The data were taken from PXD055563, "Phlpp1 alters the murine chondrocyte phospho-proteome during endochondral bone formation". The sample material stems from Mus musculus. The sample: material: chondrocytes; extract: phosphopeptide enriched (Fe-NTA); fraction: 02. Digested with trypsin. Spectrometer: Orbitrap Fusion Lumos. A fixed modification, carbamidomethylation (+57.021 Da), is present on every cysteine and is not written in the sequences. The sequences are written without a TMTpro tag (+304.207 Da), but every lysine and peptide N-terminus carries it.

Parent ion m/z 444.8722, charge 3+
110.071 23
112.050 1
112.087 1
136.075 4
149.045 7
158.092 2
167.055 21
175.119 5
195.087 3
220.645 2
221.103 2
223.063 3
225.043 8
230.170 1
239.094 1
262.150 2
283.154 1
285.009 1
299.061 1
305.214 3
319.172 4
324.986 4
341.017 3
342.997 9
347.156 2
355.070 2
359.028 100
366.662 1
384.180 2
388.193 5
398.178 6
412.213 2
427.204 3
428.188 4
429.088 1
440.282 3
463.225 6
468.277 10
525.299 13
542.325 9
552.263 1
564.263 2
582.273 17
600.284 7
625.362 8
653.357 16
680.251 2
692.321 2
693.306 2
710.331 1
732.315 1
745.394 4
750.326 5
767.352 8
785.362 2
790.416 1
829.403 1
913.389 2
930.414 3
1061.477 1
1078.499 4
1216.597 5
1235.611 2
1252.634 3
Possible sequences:
- YGQHGS[Phospho]GSR (0.99)
PTMs: phosphorylation on S6
Calculated monoisotopic mass: 1331.5944 Da
Error: +0.3 ppm
Explained intensity: 35%
Bond coverage: 7 of 8
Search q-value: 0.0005
From protein: Hornerin (HRNR, Q86YZ3)
Protein's organism: Homo sapiens
Observed mass: 1331.595 Da
Fragment assignments: 175.119 y1+, 262.150 y2+, 319.172 y3+, 680.251 y6+, 468.277 b1+, 525.299 b2+, 653.357 b3+, 790.416 b4+, 158.092 y1-NH3+, 388.193 y4-H3PO4+, 582.273 y6-H3PO4+, 710.331 y7-H3PO4+, 767.352 y8-H3PO4+, 384.180 y8-H3PO4++, 440.282 a1+, 625.362 a3+, 412.213 prec-H3PO4+++, 110.071 imm(H), 112.087 imm(R-NH3), 136.075 imm(Y), 305.214 whole tag